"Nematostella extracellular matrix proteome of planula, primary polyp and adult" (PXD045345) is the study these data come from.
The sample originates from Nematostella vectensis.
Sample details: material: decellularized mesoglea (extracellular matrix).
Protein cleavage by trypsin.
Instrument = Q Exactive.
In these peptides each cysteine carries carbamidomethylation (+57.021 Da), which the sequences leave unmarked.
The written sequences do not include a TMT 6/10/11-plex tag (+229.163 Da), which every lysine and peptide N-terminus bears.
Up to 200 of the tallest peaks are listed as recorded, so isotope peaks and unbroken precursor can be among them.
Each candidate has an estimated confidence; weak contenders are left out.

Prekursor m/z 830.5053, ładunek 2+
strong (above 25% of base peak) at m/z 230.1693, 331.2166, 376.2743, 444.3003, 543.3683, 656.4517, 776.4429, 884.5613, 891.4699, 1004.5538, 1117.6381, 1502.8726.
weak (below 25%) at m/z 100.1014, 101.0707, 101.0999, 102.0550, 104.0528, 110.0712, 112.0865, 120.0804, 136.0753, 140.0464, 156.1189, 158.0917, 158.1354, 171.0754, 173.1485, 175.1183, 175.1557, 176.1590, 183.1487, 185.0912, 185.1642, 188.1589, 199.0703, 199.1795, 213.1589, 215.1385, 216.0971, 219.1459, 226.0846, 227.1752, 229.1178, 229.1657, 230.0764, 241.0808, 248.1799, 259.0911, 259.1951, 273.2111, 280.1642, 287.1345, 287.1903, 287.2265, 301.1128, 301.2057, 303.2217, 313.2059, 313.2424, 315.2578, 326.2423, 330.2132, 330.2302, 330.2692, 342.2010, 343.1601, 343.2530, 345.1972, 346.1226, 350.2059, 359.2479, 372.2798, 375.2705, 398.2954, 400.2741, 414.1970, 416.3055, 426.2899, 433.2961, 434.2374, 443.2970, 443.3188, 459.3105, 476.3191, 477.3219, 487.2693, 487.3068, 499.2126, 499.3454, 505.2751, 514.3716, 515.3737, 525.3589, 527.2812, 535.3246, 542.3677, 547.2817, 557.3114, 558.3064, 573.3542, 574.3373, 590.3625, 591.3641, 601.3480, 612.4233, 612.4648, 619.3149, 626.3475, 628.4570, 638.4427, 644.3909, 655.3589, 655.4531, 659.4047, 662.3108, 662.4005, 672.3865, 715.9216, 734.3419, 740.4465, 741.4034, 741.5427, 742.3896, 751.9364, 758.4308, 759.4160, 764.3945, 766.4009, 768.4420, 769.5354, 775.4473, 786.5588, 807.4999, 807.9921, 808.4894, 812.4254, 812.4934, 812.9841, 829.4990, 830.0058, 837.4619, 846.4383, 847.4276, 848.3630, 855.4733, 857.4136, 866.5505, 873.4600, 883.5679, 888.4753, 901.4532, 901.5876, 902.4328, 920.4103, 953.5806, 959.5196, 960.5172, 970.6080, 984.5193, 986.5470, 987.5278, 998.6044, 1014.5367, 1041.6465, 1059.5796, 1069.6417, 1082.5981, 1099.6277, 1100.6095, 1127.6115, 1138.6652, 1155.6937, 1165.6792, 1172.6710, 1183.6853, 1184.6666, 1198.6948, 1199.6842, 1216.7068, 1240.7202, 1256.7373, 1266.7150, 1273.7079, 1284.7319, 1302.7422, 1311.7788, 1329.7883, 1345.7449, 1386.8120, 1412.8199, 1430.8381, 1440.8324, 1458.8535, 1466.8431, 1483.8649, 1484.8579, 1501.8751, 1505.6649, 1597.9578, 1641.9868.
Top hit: TLVLLDNANTK (0.99)
PTMs: only the fixed ones
Molecular formula: C68[13C]8H132N16[15N]2O22
Error: -0.7 ppm
Backbone bonds with an ion: 10 of 10
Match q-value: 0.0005
Order not fixed by the main ion series: none
Annotated peaks:
  230.1693 whole tag
  543.3683 b3
  444.3003 b2
  656.4517 b4
  331.2166 b1
  776.4429 y5
  884.5613 b6
  1117.6381 y8
  1004.5538 y7
  891.4699 y6
  376.2743 y1
  477.3219 y2
  591.3641 y3
  769.5354 b5
  662.4005 y4
  303.2217 a1
  1216.7068 y9
  515.3737 a3
  416.3055 a2
  998.6044 b7
  1329.7883 y10
  1069.6417 b8
  426.2899 b2-H2O
  1183.6853 b9
  759.4160 y5-NH3
  628.4570 a4
  1100.6095 y8-NH3
  574.3373 y3-NH3
  987.5278 y7-NH3
  213.1589 LV internal
  1199.6842 y9-NH3
  1284.7319 b10
  459.3105 y2-H2O
  741.5427 a5
  185.1642 LV-CO internal
  873.4600 y6-H2O
  1099.6277 y8-H2O
  970.6080 a7
  758.4308 y5-H2O
  1041.6465 a8
  326.2423 LVL internal
  525.3589 b3-H2O
  986.5470 y7-H2O
  638.4427 b4-H2O
  1155.6937 a9
  227.1752 LL internal
  866.5505 b6-H2O
  644.3909 y4-H2O
  199.1795 LL-CO internal
  230.0764 DN internal
  342.2010 LLD internal
  573.3542 y3-H2O
  1266.7150 b10-H2O
  216.0971 NT internal
  1198.6948 y9-H2O
  301.1128 DNA internal
  343.1601 LDN internal
  1311.7788 y10-H2O
  1256.7373 a10
  414.1970 LDNA internal
  229.1178 LD internal
  1165.6792 b9-H2O
  359.2479 y1-NH3
  287.1345 ANT internal